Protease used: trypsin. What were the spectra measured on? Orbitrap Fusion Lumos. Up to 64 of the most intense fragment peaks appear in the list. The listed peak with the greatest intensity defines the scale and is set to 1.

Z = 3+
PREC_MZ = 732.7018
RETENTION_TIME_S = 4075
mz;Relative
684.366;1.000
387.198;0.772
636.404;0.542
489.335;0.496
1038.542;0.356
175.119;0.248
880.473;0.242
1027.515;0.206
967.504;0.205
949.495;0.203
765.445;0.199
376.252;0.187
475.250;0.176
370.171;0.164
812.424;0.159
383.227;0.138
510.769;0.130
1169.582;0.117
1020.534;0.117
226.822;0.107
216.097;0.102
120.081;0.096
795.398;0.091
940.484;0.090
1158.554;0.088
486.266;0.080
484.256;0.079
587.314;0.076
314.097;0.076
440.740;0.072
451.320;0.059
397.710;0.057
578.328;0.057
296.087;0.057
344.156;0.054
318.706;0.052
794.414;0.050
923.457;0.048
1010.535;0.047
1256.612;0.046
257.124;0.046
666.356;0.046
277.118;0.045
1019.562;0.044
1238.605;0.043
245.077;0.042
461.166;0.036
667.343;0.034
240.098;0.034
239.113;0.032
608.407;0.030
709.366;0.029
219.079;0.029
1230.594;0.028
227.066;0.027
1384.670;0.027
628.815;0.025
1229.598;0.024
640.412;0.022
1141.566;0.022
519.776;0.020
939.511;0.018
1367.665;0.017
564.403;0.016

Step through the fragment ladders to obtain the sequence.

The precursor, m/z 732.7018 with charge state 3+, has neutral mass 2195.084 Da.

y series, read from the C-terminus, beginning at water plus a proton (19.018):
y1 175.119: +156.101 = R
y3 387.198: +212.079 = a gap that fits D + P (order open)
y4 486.266: +99.068 = V
y5 587.314: +101.048 = T
y6 684.366: +97.052 = P
y7 812.424: +128.058 = Q
y8 940.484: +128.060 = Q
y9 1027.515: +87.031 = S
y10 1158.554: +131.039 = M
y11 1229.598: +71.044 = A
The gap from the last y ion to the whole peptide (MH+) is 966.49, which corresponds to a gap, not read here

Reading from the N-terminal end, the b series starts at a proton (1.007):
b1 376.252: +375.245 = A with the terminal +304.21
b2 489.335: +113.083 = L/I
b3 636.404: +147.069 = F
b4 765.445: +129.041 = E
b5 880.473: +115.028 = D
b6 967.504: +87.031 = S
b7 1038.542: +71.038 = A
b8 1169.582: +131.040 = M
b9 1256.612: +87.030 = S
b10 1384.670: +128.058 = Q

These steps get as far as (tmtpro)-ALFEDSAMSQQPTV[212.079 Da]R, leaving the gaps open. I and L are not distinguished.

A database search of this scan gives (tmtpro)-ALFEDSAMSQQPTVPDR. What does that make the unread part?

The gap of 212.079 is PD, calculated 212.080.
Calculated mass 2195.085 Da; observed 2195.084 Da.

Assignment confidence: almost certain
Annotation: 120.081 [imm F], 175.119 [y1], 216.097 [SQ internal], 219.079 [MS internal], 227.066 [ED-H2O internal], 245.077 [ED internal], 257.124 [QQ internal], 277.118 [FE internal], 344.156 [SQQ internal], 370.171 [y3-NH3], 376.252 [b1], 387.198 [y3], 397.710 [y7-H2O^2+], 486.266 [y4], 489.335 [b2], 587.314 [y5], 608.407 [a3], 636.404 [b3], 666.356 [y6-H2O], 667.343 [y6-NH3], 684.366 [y6], 765.445 [b4], 794.414 [y7-H2O], 795.398 [y7-NH3], 812.424 [y7], 880.473 [b5], 923.457 [y8-NH3], 939.511 [a6], 940.484 [y8], 949.495 [b6-H2O], 967.504 [b6], 1020.534 [b7-H2O], 1027.515 [y9], 1038.542 [b7], 1158.554 [y10], 1169.582 [b8], 1229.598 [y11], 1230.594 [y11 isotope], 1238.605 [b9-H2O], 1256.612 [b9], 1384.670 [b10]